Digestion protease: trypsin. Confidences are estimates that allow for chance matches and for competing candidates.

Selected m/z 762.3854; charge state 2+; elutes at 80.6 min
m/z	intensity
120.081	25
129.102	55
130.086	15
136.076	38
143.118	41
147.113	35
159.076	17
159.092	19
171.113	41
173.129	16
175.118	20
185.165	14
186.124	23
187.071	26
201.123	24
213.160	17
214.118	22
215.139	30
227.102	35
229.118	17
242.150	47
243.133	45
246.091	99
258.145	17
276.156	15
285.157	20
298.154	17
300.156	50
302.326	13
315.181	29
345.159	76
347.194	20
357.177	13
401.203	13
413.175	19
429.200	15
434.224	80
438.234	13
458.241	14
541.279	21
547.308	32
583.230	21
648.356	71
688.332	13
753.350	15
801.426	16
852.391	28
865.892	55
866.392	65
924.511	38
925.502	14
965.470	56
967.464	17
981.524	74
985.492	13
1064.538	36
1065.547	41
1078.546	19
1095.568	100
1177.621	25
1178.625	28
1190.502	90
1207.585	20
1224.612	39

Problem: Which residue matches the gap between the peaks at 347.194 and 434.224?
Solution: Gap of 87.030 observed, consistent with residue mass 87.032 for serine (S).

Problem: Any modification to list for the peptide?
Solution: No modification to report.

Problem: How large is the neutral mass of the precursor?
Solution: Result 1522.756 Da; calc: (m/z − 1.00728) × 2.

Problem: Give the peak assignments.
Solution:
* 129.102 = y1-H2O
* 130.086 = y1-NH3
* 136.076 = immonium Y
* 147.113 = y1
* 159.076 = a2
* 187.071 = b2
* 258.145 = y2-H2O
* 276.156 = y2
* 300.156 = b3
* 347.194 = y3
* 357.177 = LEN internal
* 401.203 = a4
* 429.200 = b4
* 434.224 = y4
* 547.308 = y5
* 583.230 = b6-NH3
* 648.356 = y6
* 924.511 = y8
* 981.524 = y9
* 1078.546 = y10-NH3
* 1095.568 = y10
* 1207.585 = y11-NH3
* 1224.612 = y11

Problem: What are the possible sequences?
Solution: ADLENGYLTISAEK
ID confidence: 0.99
Runners-up: nothing close

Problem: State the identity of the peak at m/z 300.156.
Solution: Peak m/z 300.156 -> b3: the first 3 residues (ADL), charge 1+.

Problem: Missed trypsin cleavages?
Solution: Missed sites: 0.

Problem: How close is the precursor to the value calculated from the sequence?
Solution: The theoretical value, m/z 762.3830, yields a relative error of +3.1 ppm.